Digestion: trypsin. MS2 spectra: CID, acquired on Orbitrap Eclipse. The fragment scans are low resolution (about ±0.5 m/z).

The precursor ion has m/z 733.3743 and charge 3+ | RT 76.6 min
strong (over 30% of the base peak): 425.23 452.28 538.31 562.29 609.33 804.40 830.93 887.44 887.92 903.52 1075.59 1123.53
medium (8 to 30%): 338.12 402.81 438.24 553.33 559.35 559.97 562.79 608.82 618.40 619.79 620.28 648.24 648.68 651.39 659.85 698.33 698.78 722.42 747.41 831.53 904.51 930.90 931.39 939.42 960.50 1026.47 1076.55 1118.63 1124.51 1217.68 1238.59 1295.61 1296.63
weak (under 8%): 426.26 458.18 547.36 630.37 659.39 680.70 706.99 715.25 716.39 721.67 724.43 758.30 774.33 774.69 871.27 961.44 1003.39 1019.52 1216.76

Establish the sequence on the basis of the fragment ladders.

The precursor has m/z 733.3743 and charge 3+, which gives a neutral mass of 2197.101 Da.

The y ladder begins at 19.018 (water plus a proton) and is read from the C-terminus:
y2 338.12: +319.10 = a gap that may be R + Y (this step gives no order)
y3 425.23: +87.11 = S
y4 538.31: +113.08 = L/I
y5 651.39: +113.08 = L/I
y6 722.42: +71.03 = A
y8 939.42: +217.00 = a gap that may be C(+57.02) + G (this step gives no order)
y9 1026.47: +87.05 = S
y10 1123.53: +97.06 = P
y11 1238.59: +115.06 = D
y12 1295.61: +57.02 = G
Whole peptide (MH+) minus the last y ion: 902.50 = a gap of unknown composition

The b ions, taken from the N-terminus, build up from a proton (1.007):
b2 547.36: +546.35 = a gap that may be E + L/I, or N + Q, after taking off the terminal +304.21 (this step gives no order)
b3 618.40: +71.04 = A
b4 747.41: +129.01 = E
b5 804.40: +56.99 = G
b6 903.52: +99.12 = V
b7 960.50: +56.98 = G
b8 1075.59: +115.09 = D

These steps get as far as {546.35}AEGVGDPS{217.00}ALLS{319.10}, leaving the gaps open. I and L are not distinguished.

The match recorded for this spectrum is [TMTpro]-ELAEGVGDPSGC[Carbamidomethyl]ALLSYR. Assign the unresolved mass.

546.35 = [TMTpro]-EL (calculated 546.334)
217.00 = GC[Carbamidomethyl] (calculated 217.052)
319.10 = YR (calculated 319.164)
Total: 2197.101 Da calculated, 2197.101 Da from the precursor.

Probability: 0.99
Marked peaks: 338.12 (y2) | 402.81 (b5 2+) | 425.23 (y3) | 426.26 (y3 M+1) | 452.28 (b6 2+) | 538.31 (y4) | 547.36 (b2) | 553.33 (y10-H2O 2+) | 562.29 (y10 2+) | 618.40 (b3) | 619.79 (y11 2+) | 630.37 (b10 2+) | 648.68 (y12 2+) | 651.39 (y5) | 698.33 (y13 2+) | 722.42 (y6) | 747.41 (b4) | 774.33 (b13 2+) | 804.40 (b5) | 830.93 (b14 2+) | 887.44 (b15 2+) | 903.52 (b6) | 904.51 (b6 M+1) | 930.90 (b16 2+) | 939.42 (y8) | 960.50 (b7) | 961.44 (b7 M+1) | 1026.47 (y9) | 1075.59 (b8) | 1076.55 (b8 M+1) | 1123.53 (y10) | 1124.51 (y10 M+1) | 1238.59 (y11) | 1295.61 (y12) | 1296.63 (y12 M+1)